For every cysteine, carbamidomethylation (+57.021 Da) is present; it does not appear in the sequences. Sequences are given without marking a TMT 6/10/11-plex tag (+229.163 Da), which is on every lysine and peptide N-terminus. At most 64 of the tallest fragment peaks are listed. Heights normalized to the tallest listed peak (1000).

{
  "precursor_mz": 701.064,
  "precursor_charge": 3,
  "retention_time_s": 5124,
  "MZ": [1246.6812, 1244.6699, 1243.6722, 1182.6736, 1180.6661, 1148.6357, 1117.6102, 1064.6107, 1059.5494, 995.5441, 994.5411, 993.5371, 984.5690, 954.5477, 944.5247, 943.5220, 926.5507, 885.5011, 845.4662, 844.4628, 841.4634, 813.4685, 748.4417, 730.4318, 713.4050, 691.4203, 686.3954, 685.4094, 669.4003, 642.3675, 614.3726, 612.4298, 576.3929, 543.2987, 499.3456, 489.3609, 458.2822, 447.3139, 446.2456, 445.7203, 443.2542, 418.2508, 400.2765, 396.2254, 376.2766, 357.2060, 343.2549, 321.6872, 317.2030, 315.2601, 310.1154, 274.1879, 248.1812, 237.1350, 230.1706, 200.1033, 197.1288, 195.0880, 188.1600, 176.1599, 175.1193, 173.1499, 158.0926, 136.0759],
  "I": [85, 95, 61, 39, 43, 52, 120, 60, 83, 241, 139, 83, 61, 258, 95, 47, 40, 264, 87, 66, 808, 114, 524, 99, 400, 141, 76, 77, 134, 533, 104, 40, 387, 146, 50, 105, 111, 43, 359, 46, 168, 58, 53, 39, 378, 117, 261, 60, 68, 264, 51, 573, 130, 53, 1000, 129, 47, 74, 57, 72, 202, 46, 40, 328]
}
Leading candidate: SEPVAQIYVHGDSLK (secure)
Modified residues: only the fixed ones
Theoretical neutral mass: 2100.1621 Da
Cleavages seen: 14 of 14
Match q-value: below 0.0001
Source protein: Long-chain-fatty-acid--CoA ligase 6 (Acsl6, Q91WC3)
Location: 580-594
Protein's organism: Mus musculus
Fragment ions: 230.1706 [whole tag], 841.4634 [b6], 642.3675 [b4], 748.4417 [y5], 713.4050 [b5], 576.3929 [y3], 376.2766 [y1], 446.2456 [b2], 136.0759 [imm(Y)], 885.5011 [y6], 954.5477 [b7], 443.2542 [y6 2+], 543.2987 [b3], 691.4203 [y4], 200.1033 [internal-AQ], 1117.6102 [b8], 813.4685 [a6], 489.3609 [y2], 614.3726 [a4], 730.4318 [y5-H2O], 685.4094 [a5], 195.0880 [internal-HG], 317.2030 [b1], 984.5690 [y7], 418.2508 [a2], 237.1350 [internal-VH], 310.1154 [internal-HGD], 197.1288 [internal-PV], 926.5507 [a7], 396.2254 [internal-PVAQ]

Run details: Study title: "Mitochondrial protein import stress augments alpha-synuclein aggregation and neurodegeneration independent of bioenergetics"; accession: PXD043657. The sample is from Mus musculus. Recorded for this sample: material: spinal cord, Triton X-100 insoluble fraction; extract: 0.5% Triton X-100 insoluble fraction. Protease for the digest: trypsin. Run on Orbitrap Fusion Lumos.